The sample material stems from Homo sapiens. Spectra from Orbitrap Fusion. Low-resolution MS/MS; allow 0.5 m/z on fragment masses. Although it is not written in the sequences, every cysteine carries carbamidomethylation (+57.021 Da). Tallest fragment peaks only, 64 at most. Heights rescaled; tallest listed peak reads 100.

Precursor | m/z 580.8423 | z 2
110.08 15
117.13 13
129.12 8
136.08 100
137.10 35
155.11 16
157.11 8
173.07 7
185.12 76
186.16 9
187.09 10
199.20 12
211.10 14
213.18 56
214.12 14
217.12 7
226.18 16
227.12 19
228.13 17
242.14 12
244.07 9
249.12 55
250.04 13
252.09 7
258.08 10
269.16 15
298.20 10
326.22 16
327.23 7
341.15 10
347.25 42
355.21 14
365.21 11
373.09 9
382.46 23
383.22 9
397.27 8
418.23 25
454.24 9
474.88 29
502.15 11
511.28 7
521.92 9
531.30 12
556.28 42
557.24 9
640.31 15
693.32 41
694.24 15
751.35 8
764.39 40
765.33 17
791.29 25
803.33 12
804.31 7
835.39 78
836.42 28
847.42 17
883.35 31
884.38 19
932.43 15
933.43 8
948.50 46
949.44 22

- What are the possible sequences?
  VLIAAHGNSLR(+10), 0.99

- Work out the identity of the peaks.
  y5 556.28, y6 693.32, y6²⁺ 347.25, y7 764.39, y8 835.39, y8²⁺ 418.23, y9 948.50, y9²⁺ 474.88, y10²⁺ 531.30, b2 213.18, b3 326.22, b4 397.27, y1 or a2 185.12, y2 or a3 298.20, immonium H 110.08, y5 M+1 557.24, y6 M+1 694.24, y7 M+1 765.33, y8 M+1 836.42, y9 M+1 949.44

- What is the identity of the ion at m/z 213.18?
  The annotation at m/z 213.18 is b2, which stands for the first 2 residues (VL), charge 1+.

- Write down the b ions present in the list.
  b2, b3 and b4.

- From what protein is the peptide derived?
  Phosphoglycerate mutase 2 (PGAM2, P15259), residues 181 to 191; it is shared, with other genes numbering 1.